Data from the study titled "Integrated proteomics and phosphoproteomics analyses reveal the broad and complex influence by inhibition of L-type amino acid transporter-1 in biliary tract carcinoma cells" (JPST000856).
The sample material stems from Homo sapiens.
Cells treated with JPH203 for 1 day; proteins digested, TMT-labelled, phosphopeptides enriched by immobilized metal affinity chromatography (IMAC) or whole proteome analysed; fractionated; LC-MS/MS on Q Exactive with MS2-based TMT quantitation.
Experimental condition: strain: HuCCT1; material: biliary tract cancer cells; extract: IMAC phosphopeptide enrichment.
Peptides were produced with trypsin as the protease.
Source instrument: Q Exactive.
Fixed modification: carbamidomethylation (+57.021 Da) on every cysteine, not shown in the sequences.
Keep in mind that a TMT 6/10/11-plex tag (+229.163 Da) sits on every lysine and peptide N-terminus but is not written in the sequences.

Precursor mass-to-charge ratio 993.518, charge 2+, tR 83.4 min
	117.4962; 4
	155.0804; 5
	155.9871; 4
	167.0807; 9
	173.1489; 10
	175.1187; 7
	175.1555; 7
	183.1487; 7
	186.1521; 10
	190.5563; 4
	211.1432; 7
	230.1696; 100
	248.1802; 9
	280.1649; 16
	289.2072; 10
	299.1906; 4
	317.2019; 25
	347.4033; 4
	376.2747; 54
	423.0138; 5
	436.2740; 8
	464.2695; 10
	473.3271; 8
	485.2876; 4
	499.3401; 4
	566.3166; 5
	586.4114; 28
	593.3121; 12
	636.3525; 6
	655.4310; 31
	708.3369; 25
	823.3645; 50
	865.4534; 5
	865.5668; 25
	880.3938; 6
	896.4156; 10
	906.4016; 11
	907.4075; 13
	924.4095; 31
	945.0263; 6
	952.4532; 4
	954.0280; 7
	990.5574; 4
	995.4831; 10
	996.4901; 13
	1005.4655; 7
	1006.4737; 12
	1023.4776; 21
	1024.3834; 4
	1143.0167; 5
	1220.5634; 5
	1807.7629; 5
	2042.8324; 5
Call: SFEDDTVPLS[Phospho]PLK
Est. probability: 0.99
Modifications: phosphorylation on S10
Formula: C81[13C]8H143N16[15N]2O30P
Monoisotopic mass: 1985.0164 Da
Explained intensity: 69%
Cleavages seen: 9 of 12
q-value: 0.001
Protein match: Gamma-adducin (ADD3, Q9UEY8)
Position in protein: 414-426
Organism: Homo sapiens
Measured neutral mass: 1985.021 Da
Order not fixed by the main ion series: P8-S10, P11-L12
Matched peaks: 376.27 = y1+, 586.41 = y3+, 317.20 = b1+, 464.27 = b2+, 593.31 = b3+, 708.34 = b4+, 823.36 = b5+, 924.41 = b6+, 1023.48 = b7+, 655.43 = y4-H3PO4+, 865.57 = y6-H3PO4+, 906.40 = b6-H2O+, 1005.47 = b7-H2O+, 289.21 = a1+, 436.27 = a2+, 896.42 = a6+, 995.48 = a7+, 183.15 = internal-PL-CO, 211.14 = internal-PL, 230.17 = tag ion